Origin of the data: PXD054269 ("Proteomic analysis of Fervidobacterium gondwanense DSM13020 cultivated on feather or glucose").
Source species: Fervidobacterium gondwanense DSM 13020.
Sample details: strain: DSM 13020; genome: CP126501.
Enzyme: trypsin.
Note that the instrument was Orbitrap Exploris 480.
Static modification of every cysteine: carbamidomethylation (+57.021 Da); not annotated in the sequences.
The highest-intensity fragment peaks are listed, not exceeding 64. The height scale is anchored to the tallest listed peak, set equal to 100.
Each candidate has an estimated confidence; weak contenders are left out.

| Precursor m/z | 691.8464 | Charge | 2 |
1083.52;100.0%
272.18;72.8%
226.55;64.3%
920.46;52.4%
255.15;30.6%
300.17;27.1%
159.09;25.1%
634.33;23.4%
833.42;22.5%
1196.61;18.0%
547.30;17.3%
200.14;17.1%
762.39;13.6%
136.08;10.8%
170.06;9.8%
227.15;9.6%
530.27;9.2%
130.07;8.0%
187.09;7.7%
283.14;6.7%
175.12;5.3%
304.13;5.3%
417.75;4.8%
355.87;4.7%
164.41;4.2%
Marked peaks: 175.12 [y1 +R]; 547.30 [y4 +PFQ]; 634.33 [y5 +S]; 762.39 [y6 +Q]; 833.42 [y7 +A]; 920.46 [y8 +S]; 1083.52 [y9 +Y]; 1196.61 [y10 +L]; 300.17 [b2 +WL]; 530.27 [y4-NH3]; 272.18 [a2]; 136.08 [immonium Y]; 159.09 [immonium W]
Assignment: WLYSAQSPFQR [confident]
Cleavages seen: 8 of 10 | Organism: Fervidobacterium gondwanense | Residues the ladder does not order: P8-Q10